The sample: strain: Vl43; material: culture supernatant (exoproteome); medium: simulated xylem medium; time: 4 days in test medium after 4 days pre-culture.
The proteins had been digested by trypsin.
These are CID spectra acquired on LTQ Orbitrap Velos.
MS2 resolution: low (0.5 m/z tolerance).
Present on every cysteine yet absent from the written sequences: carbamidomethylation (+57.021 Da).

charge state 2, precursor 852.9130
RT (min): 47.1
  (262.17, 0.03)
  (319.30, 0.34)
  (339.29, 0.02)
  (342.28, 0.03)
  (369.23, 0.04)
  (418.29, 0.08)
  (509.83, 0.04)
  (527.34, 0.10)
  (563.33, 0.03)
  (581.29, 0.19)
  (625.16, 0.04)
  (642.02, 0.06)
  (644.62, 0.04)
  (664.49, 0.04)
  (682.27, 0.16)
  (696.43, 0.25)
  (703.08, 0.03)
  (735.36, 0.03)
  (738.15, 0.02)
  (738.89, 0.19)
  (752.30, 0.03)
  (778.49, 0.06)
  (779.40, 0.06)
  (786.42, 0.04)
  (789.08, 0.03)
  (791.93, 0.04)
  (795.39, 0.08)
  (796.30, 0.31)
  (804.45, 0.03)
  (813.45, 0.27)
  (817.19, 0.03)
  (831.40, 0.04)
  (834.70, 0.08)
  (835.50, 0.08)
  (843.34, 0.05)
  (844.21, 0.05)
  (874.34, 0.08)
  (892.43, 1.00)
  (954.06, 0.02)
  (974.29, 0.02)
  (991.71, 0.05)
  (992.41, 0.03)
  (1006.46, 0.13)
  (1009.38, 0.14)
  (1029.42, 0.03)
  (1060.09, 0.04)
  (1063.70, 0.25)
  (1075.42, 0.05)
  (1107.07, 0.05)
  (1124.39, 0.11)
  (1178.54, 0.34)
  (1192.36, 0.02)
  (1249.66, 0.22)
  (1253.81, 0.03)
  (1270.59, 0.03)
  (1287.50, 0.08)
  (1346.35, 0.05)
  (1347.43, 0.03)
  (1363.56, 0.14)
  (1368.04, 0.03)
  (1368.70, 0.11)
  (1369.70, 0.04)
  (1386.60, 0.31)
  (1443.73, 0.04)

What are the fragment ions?
262.17 y2 +SR | 319.30 y3 +G | 418.29 y4 +V | 581.29 y5 +Y | 696.43 y6 +D | 892.43 y8 +PV | 1006.46 y9 +N | 1063.70 y10 +G | 1178.54 y11 +D | 1249.66 y12 +A | 1363.56 y13 +N | 738.89 y14++ +L | 342.28 b3 +DLL | 527.34 b5 +NA | 813.45 b8 +DGN | 1009.38 b10 +PV | 1124.39 b11 +D | 1287.50 b12 +Y | 1386.60 b13 +V | 1443.73 b14 +G | 563.33 y5-H2O | 778.49 y7-NH3 | 874.34 y8-H2O | 796.30 b8-NH3 | 992.41 b10-NH3 | 1270.59 b12-NH3 | 1368.70 b13-H2O | 682.27 b7-NH3 or y13++

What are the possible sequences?
DLLNADGNPVDYVGSR
Confidence: 99%
Alternative assignments: nothing close